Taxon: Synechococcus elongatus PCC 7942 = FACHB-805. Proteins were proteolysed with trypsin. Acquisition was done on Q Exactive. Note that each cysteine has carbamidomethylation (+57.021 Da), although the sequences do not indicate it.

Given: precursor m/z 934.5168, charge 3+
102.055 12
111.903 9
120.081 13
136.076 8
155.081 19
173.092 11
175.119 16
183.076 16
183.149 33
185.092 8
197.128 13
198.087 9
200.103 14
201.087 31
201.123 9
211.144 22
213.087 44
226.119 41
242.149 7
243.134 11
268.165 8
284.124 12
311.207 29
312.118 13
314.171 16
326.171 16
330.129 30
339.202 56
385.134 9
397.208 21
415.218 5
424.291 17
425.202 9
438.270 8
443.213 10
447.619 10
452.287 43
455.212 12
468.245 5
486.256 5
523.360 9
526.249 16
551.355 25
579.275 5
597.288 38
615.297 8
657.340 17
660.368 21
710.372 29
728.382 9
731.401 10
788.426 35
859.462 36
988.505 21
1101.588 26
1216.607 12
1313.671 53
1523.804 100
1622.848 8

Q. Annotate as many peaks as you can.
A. [(175.12, "y1+"), (660.37, "y6+"), (731.40, "y7+"), (788.43, "y8+"), (859.46, "y9+"), (988.51, "y10+"), (1101.59, "y11+"), (1216.61, "y12+"), (1313.67, "y13+"), (657.34, "y13++"), (1523.80, "y15+"), (201.09, "b2+"), (330.13, "b3+"), (443.21, "b4+"), (615.30, "b6+"), (728.38, "b7+"), (183.08, "b2-H2O+"), (312.12, "b3-H2O+"), (425.20, "b4-H2O+"), (597.29, "b6-H2O+"), (710.37, "b7-H2O+"), (102.06, "a1+"), (173.09, "a2+"), (415.22, "a4+"), (155.08, "PG internal"), (183.15, "IP-CO internal"), (185.09, "PD-CO internal"), (197.13, "VP internal"), (200.10, "AGA internal"), (201.12, "TV internal"), (211.14, "IP internal"), (213.09, "PD internal"), (226.12, "PGA internal"), (242.15, "GAI internal"), (243.13, "EI internal"), (268.17, "IPG internal"), (314.17, "AEI internal"), (326.17, "LPD internal"), (339.20, "IPGA internal"), (452.29, "PGAIL internal"), (455.21, "PDIE internal"), (526.25, "PDIEA internal"), (551.36, "PGAILV internal")]

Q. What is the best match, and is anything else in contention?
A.
  EAEIATIPGAILVPLPDIEAGAGVETVR | 0.98

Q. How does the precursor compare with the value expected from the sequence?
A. Calculated m/z: 934.5147; error: +2.3 ppm.

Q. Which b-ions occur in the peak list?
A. b2, b3, b4, b6 and b7.

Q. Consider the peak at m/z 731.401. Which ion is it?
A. You are looking at y7+ at m/z 731.401, which corresponds to the last 7 residues (AGVETVR), charge 1+.